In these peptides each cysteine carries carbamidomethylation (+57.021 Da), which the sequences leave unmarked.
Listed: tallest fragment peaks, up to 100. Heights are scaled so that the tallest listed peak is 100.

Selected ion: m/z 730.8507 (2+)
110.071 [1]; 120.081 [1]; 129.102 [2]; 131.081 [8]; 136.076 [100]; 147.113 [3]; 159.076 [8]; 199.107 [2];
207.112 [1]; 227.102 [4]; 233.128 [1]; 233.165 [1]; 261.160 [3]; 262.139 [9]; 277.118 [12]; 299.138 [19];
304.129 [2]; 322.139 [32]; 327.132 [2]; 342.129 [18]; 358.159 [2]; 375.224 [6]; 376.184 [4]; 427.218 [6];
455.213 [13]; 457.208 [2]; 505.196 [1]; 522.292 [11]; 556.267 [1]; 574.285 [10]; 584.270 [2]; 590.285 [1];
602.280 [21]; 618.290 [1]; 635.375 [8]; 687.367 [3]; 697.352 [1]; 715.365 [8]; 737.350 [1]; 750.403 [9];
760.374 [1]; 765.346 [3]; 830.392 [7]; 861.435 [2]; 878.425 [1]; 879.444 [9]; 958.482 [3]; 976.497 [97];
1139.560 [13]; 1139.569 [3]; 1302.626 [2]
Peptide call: SAYYPEDLFIDK
Reliability: near certain, 99%
Competing matches: none
Monoisotopic mass: 1459.6871 Da | Mass error: -0.2 ppm | Explained intensity: 87% | Bond coverage: 10 of 11 | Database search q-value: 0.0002
Labelled peaks:
147.113	y1
262.139	y2
375.224	y3
522.292	y4
635.375	y5
750.403	y6
879.444	y7
976.497	y8
1139.560	y9
1302.626	y10
159.076	b2
322.139	b3
129.102	y1-H2O
861.435	y7-H2O
958.482	y8-H2O
304.129	b3-H2O
131.081	a2
199.107	int. PE-CO
227.102	int. PE
233.165	int. LF-CO
261.160	int. LF
299.138	int. YY-CO
327.132	int. YY
342.129	int. PED
358.159	int. EDL
376.184	int. DLF
455.213	int. PEDL
602.280	int. PEDLF
715.365	int. PEDLFI
120.081	imm(F)
136.076	imm(Y)

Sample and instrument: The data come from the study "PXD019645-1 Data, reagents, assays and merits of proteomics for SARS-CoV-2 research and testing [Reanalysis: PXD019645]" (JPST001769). The proteins underwent trypsin digestion. MS/MS acquired on Orbitrap Fusion Lumos.